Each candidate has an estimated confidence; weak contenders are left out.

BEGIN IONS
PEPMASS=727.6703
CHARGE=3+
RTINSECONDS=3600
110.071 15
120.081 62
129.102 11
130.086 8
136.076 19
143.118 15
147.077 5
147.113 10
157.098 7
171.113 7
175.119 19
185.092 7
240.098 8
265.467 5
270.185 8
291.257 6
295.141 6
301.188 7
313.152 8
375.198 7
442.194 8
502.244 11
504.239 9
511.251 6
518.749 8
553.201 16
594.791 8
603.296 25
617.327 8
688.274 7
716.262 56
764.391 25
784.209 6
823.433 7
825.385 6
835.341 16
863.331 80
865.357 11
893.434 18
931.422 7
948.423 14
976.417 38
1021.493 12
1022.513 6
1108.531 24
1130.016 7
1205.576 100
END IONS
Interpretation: HGAGDDYFIPSQEFLEAER
Confidence in the match: confident
Other contenders: -
Elemental formula: C97H137N25O33
Theoretical neutral mass: 2179.9811 Da
Mass error: +3.7 ppm
Explained intensity: 79%
Cleavages seen: 12 of 18
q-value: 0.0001
Species: Mus musculus
Precursor neutral mass: 2179.989 Da
Stretches of unproven order: H1-D6, A17-E18
Peak labels:
  110.071 H immonium
  120.081 F immonium
  136.076 Y immonium
  157.098 int(PS-CO)
  175.119 y1+
  185.092 int(PS)
  295.141 int(PSQ-H2O)
  313.152 int(PSQ)
  375.198 y3+
  442.194 int(PSQE)
  502.244 y8-H2O++
  504.239 y4+
  511.251 y8++
  553.201 b6+
  603.296 y10++
  617.327 y5+
  716.262 b7+
  764.391 y6+
  835.341 a8+
  863.331 b8+
  893.434 y7+
  948.423 a9+
  976.417 b9+
  1021.493 y8+
  1108.531 y9+
  1205.576 y10+

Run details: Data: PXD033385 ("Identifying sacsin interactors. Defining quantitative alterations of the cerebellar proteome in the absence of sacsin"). Species listed for the study: Homo sapiens and Mus musculus. Sample details: strain: C57BL/6; material: cerebellum; genotype: wild type; extract: whole tissue lysate (8 M urea); method: Orbitrap Exploris 480. Enzyme: trypsin. Ion dissociation was performed by HCD.